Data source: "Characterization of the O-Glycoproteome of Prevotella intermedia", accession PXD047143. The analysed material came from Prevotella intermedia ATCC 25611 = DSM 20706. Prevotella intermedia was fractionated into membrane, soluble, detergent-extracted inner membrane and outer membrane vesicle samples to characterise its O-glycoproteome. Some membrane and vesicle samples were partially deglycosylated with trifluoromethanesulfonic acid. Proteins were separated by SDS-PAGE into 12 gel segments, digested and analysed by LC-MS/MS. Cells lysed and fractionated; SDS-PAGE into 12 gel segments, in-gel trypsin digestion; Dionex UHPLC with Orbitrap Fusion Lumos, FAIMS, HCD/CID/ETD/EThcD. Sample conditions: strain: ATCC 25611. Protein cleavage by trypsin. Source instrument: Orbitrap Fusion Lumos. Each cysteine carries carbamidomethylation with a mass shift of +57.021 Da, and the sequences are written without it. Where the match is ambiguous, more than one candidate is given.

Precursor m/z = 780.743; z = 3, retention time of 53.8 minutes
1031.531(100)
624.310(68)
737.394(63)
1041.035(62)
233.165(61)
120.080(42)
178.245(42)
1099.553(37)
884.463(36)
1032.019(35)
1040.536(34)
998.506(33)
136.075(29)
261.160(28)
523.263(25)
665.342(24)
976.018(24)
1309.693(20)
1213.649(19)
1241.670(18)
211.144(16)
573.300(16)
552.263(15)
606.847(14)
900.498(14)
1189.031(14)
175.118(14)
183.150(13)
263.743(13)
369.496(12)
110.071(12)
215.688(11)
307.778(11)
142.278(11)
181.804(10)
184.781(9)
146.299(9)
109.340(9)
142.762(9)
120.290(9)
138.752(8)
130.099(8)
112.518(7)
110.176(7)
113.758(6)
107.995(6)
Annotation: y1 at 175.12; y4 at 523.26; y5 at 624.31; y6 at 737.39; y7 at 884.46; y8 at 998.51; y9 at 1099.55; y11 at 1309.69; y17++ at 976.02; y18++ at 1040.54; b2 at 261.16; b8 at 900.50; b9 at 1031.53; b11 at 1241.67; y18-NH3++ at 1032.02; a2 at 233.17; int PL-CO at 183.15; int PL at 211.14; int PLTNF at 573.30; F immonium at 120.08; y18++ isotope at 1041.04
Suggested sequence: FLEGSRPLMPLTNFLTFNSR
Assignment confidence: 0.99
Runners-up: nothing close
Mods: none
Calculated mass: 2339.2096 Da
Backbone bonds with an ion: 11 of 19
Order not shown by the fragments: F1-L2, G4-L8, P10-L11, F17-S19